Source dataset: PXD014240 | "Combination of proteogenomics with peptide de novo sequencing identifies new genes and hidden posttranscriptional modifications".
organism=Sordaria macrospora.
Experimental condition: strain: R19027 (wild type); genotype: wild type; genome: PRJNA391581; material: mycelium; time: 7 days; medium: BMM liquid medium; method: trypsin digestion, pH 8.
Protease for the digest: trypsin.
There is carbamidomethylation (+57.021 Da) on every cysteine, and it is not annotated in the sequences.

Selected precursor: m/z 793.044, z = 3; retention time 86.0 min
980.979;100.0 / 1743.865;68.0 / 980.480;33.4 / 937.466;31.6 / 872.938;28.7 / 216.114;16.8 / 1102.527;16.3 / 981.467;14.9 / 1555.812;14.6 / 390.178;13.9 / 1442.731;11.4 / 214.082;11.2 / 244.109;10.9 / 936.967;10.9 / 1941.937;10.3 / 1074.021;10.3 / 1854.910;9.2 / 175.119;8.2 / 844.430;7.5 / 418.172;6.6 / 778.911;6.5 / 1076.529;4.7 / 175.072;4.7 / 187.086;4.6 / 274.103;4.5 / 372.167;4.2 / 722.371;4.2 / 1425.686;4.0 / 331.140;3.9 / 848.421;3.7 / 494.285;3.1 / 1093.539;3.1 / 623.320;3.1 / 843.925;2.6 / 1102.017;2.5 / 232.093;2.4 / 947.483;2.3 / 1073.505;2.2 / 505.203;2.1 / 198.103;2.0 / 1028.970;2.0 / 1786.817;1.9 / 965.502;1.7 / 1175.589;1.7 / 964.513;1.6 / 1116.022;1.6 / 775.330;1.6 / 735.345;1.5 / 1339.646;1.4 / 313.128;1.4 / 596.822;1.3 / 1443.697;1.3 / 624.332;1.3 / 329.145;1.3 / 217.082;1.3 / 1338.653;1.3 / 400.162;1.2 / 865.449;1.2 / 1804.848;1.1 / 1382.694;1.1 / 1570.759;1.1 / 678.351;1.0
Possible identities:
1. SSGWSEGMLSYVEVLEEYRR 99%
Modified residues: none | Chemical formula: C104H157N27O35S | Source protein: FAD/NAD(P)-binding domain-containing protein (SMACR_03918, A0A8S9A0K5) | Protein positions: 639-658 | Stretches of unproven order: V12-E13, L15-E16, Y18-R19
Peak assignments: 175.12 = y1, 494.29 = y3, 623.32 = y4, 865.45 = y6, 964.51 = y7, 596.82 = y9 2+, 678.35 = y10 2+, 1442.73 = y11, 1555.81 = y12, 843.93 = y13 2+, 1743.87 = y14, 936.97 = y15 2+, 980.48 = y16 2+, 1073.51 = y17 2+, 175.07 = b2, 232.09 = b3, 418.17 = b4, 505.20 = b5, 1102.02 = b19 2+, 735.35 = y5-NH3, 848.42 = y6-NH3, 947.48 = y7-NH3, 1076.53 = y8-NH3, 1175.59 = y9-NH3, 1338.65 = y10-NH3, 1425.69 = y11-NH3, 1854.91 = y15-H2O, 1941.94 = y16-H2O, 214.08 = b3-H2O, 400.16 = b4-H2O, 390.18 = a4, 216.11 = internal GW-CO, 217.08 = internal SE, 244.11 = internal GW, 274.10 = internal SEG, 313.13 = internal SGW-H2O, 331.14 = internal SGW, 1339.65 = y10-NH3 13C